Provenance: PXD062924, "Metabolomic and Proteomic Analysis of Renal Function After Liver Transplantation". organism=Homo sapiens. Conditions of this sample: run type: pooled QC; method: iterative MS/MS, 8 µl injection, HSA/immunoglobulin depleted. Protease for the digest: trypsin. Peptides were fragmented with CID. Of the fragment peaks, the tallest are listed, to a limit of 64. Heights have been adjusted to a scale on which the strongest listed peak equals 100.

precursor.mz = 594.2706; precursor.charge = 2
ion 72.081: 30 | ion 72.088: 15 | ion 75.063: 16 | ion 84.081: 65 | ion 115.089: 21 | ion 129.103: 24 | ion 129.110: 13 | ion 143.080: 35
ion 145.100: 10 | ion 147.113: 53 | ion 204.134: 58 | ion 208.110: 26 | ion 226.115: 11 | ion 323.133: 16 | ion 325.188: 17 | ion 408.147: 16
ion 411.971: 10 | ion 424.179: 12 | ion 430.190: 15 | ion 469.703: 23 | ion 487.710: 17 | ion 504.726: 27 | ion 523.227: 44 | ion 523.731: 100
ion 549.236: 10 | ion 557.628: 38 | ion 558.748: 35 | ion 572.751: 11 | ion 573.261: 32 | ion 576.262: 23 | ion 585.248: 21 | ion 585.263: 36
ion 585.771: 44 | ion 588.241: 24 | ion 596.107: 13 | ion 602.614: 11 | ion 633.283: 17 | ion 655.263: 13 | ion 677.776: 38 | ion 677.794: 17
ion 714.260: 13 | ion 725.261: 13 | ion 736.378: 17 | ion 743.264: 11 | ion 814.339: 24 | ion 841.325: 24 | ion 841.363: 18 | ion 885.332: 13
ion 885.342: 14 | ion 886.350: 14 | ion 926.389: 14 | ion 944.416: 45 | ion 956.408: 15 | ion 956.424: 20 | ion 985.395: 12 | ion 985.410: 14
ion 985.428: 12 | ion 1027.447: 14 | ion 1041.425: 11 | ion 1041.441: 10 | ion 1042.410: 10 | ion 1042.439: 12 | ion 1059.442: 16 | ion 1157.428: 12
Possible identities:
1. AATGEC[+57.0215]TATVGK with a sodium ion in place of a proton (+21.982 Da); the site is not settled [90%]
Source protein: Kininogen-1 (KNG1, P01042)
Measured neutral mass: 1186.527 Da
Peak labels: imm(K-17) at 84.081, y2 at 204.134, y1 at 147.113, y9 at 944.416, y10(2+) at 523.227, p-18(2+) at 585.263, y11(2+) at 558.748, b2 at 143.080, imm(V) at 72.081, y1-18 at 129.103, y7 at 736.378, y9-18 at 926.389, y10-18 at 1027.447, b9 M+1 at 886.350, b9 at 885.342, b11 at 1041.425, b3-18 at 226.115